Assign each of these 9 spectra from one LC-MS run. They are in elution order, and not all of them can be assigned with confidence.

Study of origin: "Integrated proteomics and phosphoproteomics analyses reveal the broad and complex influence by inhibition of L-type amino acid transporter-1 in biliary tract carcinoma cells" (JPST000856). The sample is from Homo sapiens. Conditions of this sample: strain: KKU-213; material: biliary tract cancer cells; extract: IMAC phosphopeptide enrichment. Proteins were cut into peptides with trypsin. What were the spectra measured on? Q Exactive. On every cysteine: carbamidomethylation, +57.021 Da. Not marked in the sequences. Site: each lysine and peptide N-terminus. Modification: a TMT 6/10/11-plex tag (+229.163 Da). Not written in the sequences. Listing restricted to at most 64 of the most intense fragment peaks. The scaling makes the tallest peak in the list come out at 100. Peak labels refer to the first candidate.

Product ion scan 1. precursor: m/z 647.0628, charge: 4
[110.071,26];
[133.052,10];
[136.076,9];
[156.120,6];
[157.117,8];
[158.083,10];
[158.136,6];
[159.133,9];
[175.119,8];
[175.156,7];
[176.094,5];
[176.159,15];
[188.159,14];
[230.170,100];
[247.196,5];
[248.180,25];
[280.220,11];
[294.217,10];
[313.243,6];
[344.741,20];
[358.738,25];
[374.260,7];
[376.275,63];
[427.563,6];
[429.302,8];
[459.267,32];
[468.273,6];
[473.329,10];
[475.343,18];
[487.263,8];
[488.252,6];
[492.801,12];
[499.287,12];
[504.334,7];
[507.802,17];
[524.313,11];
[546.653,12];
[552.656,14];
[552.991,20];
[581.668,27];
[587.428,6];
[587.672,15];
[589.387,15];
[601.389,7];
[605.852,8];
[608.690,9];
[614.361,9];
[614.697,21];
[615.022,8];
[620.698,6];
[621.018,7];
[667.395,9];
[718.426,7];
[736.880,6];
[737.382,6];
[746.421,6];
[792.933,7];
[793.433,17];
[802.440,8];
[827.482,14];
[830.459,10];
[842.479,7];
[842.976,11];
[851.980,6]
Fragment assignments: y1 = 376.275, y2 = 475.343, y3 = 589.387, y4 = 718.426, b1 = 587.428, b1(2+) = 294.217, y11-H3PO4(2+) = 736.880, b4-H3PO4(2+) = 459.267, cleaved tag = 230.170, y11-H3PO4(2+)+i = 737.382
Assignment: KCTS(+79.97)PRSS(+79.97)DTEENVK
Match confidence: about even, 40%
Lower-ranked matches: KCTS(+79.97)PRS(+79.97)SDTEENVK, less likely, 35%; KCTS(+79.97)PRSSDT(+79.97)EENVK, less likely, 15%
Same sequence; the site is what is uncertain.
Source protein: Myc proto-oncogene protein (MYC, P01106)
Location: 356-370

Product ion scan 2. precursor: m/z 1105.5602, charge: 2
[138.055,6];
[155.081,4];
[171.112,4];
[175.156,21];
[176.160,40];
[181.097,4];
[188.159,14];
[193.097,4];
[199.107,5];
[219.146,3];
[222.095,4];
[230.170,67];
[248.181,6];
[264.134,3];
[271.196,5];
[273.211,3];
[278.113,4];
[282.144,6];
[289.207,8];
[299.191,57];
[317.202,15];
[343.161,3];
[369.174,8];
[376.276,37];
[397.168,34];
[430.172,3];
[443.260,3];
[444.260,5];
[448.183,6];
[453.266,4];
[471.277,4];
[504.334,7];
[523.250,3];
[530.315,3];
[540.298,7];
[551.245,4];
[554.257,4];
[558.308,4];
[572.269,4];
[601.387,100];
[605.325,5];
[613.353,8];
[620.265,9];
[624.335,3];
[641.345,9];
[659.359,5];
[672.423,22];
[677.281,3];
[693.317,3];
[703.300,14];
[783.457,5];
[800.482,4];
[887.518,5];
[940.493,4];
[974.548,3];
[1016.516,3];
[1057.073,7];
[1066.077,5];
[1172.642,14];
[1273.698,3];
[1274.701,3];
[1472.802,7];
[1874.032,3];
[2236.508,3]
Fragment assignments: y1 = 376.276, y2 = 504.334, y3 = 601.387, y4 = 672.423, y5 = 800.482, y6 = 887.518, y7 = 974.548, y9 = 1172.642, y10 = 1273.698, b1 = 397.168, b3 = 551.245, y5-NH3 = 783.457, b3-H3PO4 = 453.266, b4-H3PO4 = 540.298, b4-H2O = 620.265, b5-H3PO4 = 641.345, b8-H3PO4 = 940.493, a1 = 369.174, a3 = 523.250, internal-PG = 155.081, internal-TP-CO = 171.112, internal-TP-H2O = 181.097, internal-TP = 199.107, internal-PGST = 343.161, internal-PTSSQA = 572.269, cleaved tag = 230.170, y10+i = 1274.701
Assignment: S(+79.97)PGSTPTTPTSSQAPQK
Match confidence: more likely than not, 80%
Lower-ranked matches: SPGSTPT(+79.97)TPTSSQAPQK, less likely, 10%
Same sequence; the site is what is uncertain.
Source protein: Nuclear pore complex protein Nup214 (NUP214, P35658)
Location: 430-446

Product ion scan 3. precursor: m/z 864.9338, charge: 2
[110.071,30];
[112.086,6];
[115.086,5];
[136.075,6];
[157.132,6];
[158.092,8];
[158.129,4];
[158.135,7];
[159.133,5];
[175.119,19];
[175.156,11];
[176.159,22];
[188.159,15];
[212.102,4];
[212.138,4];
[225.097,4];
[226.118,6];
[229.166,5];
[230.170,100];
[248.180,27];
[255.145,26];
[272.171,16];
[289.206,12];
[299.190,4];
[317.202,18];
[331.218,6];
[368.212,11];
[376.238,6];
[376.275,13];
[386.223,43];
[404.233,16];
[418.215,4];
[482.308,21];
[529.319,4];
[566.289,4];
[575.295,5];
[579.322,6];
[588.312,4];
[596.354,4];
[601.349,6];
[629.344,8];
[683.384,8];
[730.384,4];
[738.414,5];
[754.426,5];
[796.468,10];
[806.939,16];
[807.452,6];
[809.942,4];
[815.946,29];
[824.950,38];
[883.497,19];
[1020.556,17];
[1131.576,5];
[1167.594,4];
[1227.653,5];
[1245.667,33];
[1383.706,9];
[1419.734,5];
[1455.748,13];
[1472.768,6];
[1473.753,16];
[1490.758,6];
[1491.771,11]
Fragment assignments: y1 = 175.119, y2 = 272.171, y4 = 482.308, y5 = 596.354, y6 = 683.384, y7 = 796.468, y8 = 883.497, y9 = 1020.556, y11 = 1245.667, b1 = 317.202, y1-NH3 = 158.092, y2-NH3 = 255.145, y5-NH3 = 579.322, y11-H2O = 1227.653, b2-H3PO4 = 386.223, b6-H3PO4(2+) = 418.215, b9-H3PO4(2+) = 575.295, a1 = 289.206, p-H3PO4(2+) = 815.946, internal-NP = 212.102, internal-HS = 225.097, internal-PQ = 226.118, imm(H) = 110.071, imm(R-NH3) = 112.086, cleaved tag = 230.170
Assignment: SS(+79.97)PQHSLSNPLPR
Match confidence: almost certain, 98%
Mods: phosphorylation on S2
Molecular formula: C68[13C]4H119N21[15N]O25P
Explained intensity: 56%
Source protein: Serine/threonine-protein kinase tousled-like 2 (TLK2, Q86UE8)
Location: 110-122
Order not shown by the fragments: P3-Q4, P10-L11

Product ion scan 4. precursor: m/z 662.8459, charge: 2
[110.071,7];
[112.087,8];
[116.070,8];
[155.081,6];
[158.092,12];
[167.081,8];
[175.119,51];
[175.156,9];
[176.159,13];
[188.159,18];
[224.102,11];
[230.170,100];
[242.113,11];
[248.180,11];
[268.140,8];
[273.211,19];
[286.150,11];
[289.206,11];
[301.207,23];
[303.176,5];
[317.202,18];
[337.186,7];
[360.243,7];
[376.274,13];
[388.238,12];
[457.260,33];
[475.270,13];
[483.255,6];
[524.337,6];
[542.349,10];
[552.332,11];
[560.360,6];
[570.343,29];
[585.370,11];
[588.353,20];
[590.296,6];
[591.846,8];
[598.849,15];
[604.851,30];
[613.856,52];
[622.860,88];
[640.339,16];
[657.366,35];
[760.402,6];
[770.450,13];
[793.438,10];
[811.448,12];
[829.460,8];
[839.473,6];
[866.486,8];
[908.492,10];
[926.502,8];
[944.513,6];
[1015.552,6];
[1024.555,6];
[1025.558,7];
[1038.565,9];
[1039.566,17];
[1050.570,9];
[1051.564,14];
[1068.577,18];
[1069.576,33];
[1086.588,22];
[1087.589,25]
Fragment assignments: y1 = 175.119, y2 = 303.176, y6 = 657.366, y7 = 770.450, b1 = 301.207, b2 = 388.238, y1-NH3 = 158.092, y2-NH3 = 286.150, y6-NH3 = 640.339, y8-H3PO4 = 839.473, y9-H3PO4 = 926.502, b3-H3PO4 = 457.260, b4-H3PO4 = 570.343, b7-H3PO4 = 811.448, a1 = 273.211, a2 = 360.243, p-H3PO4(2+) = 613.856, internal-PGS-H2O = 224.102, internal-PGS = 242.113, internal-PGSLQ = 483.255, imm(R-NH3) = 112.087, cleaved tag = 230.170
Assignment: ASS(+79.97)LPGSLQR
Match confidence: almost certain, 98%
Mods: phosphorylation on S3
Molecular formula: C50[13C]4H95N15[15N]O20P
Explained intensity: 46%
Source protein: CLIP-associating protein 2 (CLASP2, O75122)
Location: 358-367
Order not shown by the fragments: P5-L8

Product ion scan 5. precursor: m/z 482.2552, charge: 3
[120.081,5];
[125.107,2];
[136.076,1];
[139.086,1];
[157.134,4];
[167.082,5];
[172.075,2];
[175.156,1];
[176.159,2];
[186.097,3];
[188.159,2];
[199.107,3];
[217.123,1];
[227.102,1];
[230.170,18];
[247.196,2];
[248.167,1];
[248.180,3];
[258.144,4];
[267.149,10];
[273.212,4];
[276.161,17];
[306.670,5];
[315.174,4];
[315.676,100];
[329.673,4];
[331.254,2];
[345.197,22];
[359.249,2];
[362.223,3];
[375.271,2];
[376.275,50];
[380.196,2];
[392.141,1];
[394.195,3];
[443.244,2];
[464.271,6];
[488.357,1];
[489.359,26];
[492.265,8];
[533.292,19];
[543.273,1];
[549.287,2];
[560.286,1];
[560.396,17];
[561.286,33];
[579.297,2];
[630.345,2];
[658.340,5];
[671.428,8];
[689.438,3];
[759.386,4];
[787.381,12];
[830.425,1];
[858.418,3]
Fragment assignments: y1 = 376.275, y2 = 489.359, y3 = 560.396, y4 = 689.438, b1 = 345.197, b2 = 492.265, y1-NH3 = 359.249, y4-H2O = 671.428, b3-H3PO4 = 561.286, b4-H3PO4 = 658.340, b5-H3PO4 = 787.381, b6-H3PO4 = 858.418, a2 = 464.271, internal-PE-CO = 199.107, internal-PE = 227.102, imm(F) = 120.081, cleaved tag = 230.170
Assignment: DFS(+79.97)PEALK
Match confidence: almost certain, 99%
Mods: phosphorylation on S3
Molecular formula: C57[13C]8H104N11[15N]2O21P
Explained intensity: 49%
Source protein: Eukaryotic translation initiation factor 3 subunit H (EIF3H, O15372)
Location: 181-188
Order not shown by the fragments: S3-P4

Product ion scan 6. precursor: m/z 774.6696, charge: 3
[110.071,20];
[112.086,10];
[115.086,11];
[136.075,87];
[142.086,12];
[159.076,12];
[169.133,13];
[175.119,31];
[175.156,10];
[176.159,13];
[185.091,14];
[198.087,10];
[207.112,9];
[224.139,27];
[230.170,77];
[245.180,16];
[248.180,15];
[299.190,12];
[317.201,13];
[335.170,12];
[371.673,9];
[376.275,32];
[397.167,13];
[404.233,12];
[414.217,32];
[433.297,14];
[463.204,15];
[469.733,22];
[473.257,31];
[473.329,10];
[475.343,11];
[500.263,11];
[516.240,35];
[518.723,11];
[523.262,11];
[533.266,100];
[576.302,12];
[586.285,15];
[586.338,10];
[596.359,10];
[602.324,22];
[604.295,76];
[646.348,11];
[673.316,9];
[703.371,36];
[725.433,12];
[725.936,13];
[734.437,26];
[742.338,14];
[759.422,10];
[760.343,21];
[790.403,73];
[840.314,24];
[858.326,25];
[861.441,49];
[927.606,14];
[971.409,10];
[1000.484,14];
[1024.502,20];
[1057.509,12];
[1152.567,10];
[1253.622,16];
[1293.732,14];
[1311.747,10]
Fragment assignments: y1 = 175.119, y5 = 533.266, y6 = 646.348, y7 = 703.371, y8 = 790.403, y9 = 861.441, y10 = 1024.502, y12 = 1152.567, b1 = 317.201, b2 = 404.233, y5-NH3 = 516.240, b3-H3PO4 = 473.257, b4-H3PO4 = 604.295, b6-H3PO4 = 858.326, b7-H3PO4 = 971.409, internal-TG = 159.076, internal-PS = 185.091, imm(R-NH3) = 112.086, imm(Y) = 136.075, cleaved tag = 230.170
Assignment: SSS(+79.97)MS(+79.97)SLTGAYASGIPSSSR
Match confidence: about even, 45%
Lower-ranked matches: SSS(+79.97)MSS(+79.97)LTGAYASGIPSSSR, about even, 40%; SSSMS(+79.97)S(+79.97)LTGAYASGIPSSSR, less likely, 10%
Same sequence; the site is what is uncertain.
Source protein: Nuclear envelope pore membrane protein POM 121 (POM121, Q96HA1)
Location: 391-410

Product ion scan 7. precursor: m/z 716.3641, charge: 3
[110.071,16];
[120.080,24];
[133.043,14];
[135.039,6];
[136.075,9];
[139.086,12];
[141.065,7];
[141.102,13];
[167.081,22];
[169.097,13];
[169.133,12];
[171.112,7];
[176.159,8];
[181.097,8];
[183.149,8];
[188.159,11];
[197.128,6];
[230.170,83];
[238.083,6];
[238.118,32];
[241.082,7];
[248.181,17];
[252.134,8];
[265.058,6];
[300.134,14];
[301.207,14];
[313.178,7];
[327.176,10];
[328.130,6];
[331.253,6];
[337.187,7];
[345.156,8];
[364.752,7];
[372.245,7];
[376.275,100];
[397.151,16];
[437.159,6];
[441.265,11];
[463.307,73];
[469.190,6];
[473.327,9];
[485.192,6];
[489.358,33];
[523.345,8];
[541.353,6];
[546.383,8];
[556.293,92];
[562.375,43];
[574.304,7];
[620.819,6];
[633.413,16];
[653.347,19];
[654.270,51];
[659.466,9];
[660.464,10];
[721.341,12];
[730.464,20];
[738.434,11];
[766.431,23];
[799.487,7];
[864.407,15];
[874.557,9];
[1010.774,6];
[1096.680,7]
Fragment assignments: y1 = 376.275, y2 = 463.307, y3 = 562.375, y4 = 633.413, y5 = 730.464, b1 = 301.207, b2 = 372.245, b4 = 654.270, b6 = 864.407, y6-H3PO4 = 799.487, b3-H3PO4 = 441.265, b4-H3PO4 = 556.293, b5-H3PO4 = 653.347, b6-H3PO4 = 766.431, internal-PA-CO = 141.102, internal-PA = 169.097, internal-AV = 171.112, internal-S(+79.97)P = 265.058, cleaved tag = 230.170
Assignment: AAS(+79.97)DPLLSSVS(+79.97)PAVSK
Match confidence: more likely than not, 75%
Lower-ranked matches: AAS(+79.97)DPLLS(+79.97)SVSPAVSK, less likely, 15%; AAS(+79.97)DPLLSS(+79.97)VSPAVSK, less likely, 10%
Same sequence; the site is what is uncertain.
Source protein: Transcription factor E3 (TFE3, P19532)
Location: 546-561

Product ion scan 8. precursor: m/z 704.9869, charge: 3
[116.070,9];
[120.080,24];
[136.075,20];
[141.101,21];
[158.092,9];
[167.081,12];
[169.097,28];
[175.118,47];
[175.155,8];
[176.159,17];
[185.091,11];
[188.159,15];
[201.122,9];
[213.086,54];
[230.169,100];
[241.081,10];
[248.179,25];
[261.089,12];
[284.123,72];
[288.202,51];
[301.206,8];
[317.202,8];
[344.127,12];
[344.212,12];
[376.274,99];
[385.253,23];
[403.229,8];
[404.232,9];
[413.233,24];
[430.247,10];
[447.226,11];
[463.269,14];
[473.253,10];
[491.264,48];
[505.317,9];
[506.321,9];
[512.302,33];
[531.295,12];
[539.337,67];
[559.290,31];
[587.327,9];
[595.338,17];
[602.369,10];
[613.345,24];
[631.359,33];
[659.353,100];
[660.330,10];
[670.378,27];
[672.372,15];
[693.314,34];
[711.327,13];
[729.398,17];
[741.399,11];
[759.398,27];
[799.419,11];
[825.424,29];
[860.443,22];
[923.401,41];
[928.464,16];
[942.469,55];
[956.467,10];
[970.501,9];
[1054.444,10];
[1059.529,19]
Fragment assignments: y1 = 376.274, y2 = 539.337, y3 = 670.378, y4 = 799.419, y5 = 928.464, b1 = 344.212, b4 = 711.327, b6 = 923.401, b7 = 1054.444, b2-H3PO4 = 413.233, b3-H3PO4 = 512.302, b4-H3PO4 = 613.345, b4-H2O = 693.314, b6-H3PO4 = 825.424, b7-H3PO4 = 956.467, internal-PDM = 344.127, imm(Y) = 136.075, cleaved tag = 230.169
Assignment: NS(+79.97)VTPDMMEEMYK
Match confidence: almost certain, 98%
Mods: phosphorylation on S2
Molecular formula: C81[13C]8H144N17[15N]2O31PS3
Explained intensity: 37%
Source protein: Large ribosomal subunit protein uL18 (RPL5, P46777)
Location: 229-241
Order not shown by the fragments: S2-T4, P5-D6
Probably co-isolated: SSSPAPADIAQTVQEDLR/3 at m/z 705.37, with y1 = 175.118, y2 = 288.202, y3 = 403.229, b2 = 404.232, b3 = 491.264, b5 = 659.353, y5 = 660.330, y6 = 759.398, y7 = 860.443, b8 = 942.469

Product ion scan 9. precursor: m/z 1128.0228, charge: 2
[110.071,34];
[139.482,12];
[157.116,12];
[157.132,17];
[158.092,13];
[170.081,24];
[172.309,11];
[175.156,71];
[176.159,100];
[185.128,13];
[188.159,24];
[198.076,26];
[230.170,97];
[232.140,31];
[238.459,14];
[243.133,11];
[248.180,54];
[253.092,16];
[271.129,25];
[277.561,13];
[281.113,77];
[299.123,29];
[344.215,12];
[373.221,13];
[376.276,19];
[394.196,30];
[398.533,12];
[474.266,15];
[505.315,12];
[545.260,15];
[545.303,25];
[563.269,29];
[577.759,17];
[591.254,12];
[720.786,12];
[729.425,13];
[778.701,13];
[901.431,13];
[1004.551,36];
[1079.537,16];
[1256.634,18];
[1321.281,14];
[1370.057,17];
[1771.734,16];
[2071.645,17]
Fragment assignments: y2 = 232.140, y4 = 474.266, y5 = 545.303, y7 = 729.425, y9 = 1004.551, y11 = 1256.634, y1-NH3 = 158.092, b3-H3PO4 = 545.260, b6-H3PO4 = 901.431, imm(H) = 110.071, cleaved tag = 230.170
Assignment: S(+79.97)MDELNHDFQALALEGR
Match confidence: highly likely, 90%
Mods: phosphorylation on S1
Molecular formula: C90[13C]4H149N25[15N]O34PS
Explained intensity: 28%
Source protein: Pumilio homolog 1 (PUM1, Q14671)
Location: 124-140
Order not shown by the fragments: S1-N6, H7-D8, F9-Q10, A11-L12, L14-E15, G16-R17